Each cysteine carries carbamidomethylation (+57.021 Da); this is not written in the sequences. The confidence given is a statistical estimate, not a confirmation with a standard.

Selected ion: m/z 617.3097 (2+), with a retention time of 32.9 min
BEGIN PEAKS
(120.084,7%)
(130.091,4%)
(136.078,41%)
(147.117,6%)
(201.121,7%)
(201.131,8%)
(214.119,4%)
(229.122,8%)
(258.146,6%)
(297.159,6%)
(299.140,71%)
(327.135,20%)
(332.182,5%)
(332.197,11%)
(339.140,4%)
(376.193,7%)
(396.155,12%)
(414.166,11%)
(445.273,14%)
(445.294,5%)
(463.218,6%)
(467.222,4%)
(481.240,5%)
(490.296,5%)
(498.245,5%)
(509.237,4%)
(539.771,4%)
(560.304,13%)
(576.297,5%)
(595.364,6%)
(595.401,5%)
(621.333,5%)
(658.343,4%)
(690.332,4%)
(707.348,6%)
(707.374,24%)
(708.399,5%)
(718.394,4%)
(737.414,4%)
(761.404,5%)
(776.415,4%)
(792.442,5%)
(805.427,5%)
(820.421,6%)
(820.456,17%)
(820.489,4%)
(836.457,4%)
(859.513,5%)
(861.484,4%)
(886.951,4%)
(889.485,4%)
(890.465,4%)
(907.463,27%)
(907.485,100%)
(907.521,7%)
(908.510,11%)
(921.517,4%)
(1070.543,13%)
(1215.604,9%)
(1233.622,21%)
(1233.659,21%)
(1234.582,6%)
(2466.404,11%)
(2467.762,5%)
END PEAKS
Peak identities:
m/z 332.197: y3 +GQK
m/z 445.273: y4 +L
m/z 560.304: y5 +D
m/z 707.374: y6 +F
m/z 820.456: y7 +I
m/z 907.485: y8 +S
m/z 1070.543: y9 +Y
m/z 327.135: b2 +YY
m/z 414.166: b3 +S
m/z 258.146: y2-NH3
m/z 690.332: y6-NH3
m/z 889.485: y8-H2O
m/z 890.465: y8-NH3
m/z 396.155: b3-H2O
m/z 509.237: b4-H2O
m/z 299.140: a2
m/z 1233.622: precursor
m/z 463.218: int(SIFD)
m/z 136.078: imm(Y)
Possible identities:
- YYSIFDLGQK | 0.99
Modifications: none
Calculated monoisotopic mass: 1232.6077 Da
Mass error: -2.3 ppm
Matched intensity: 58%
Protein: Lysosomal aspartic protease (TcWFU_000682, A0ABR4QJG0)
Observed mass: 1232.605 Da
Residues whose order the peaks leave open: G8-K10

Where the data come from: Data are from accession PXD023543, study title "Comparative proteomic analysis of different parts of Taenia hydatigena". Sample from Taenia hydatigena. Protease for the digest: trypsin. MS used: TripleTOF 5600.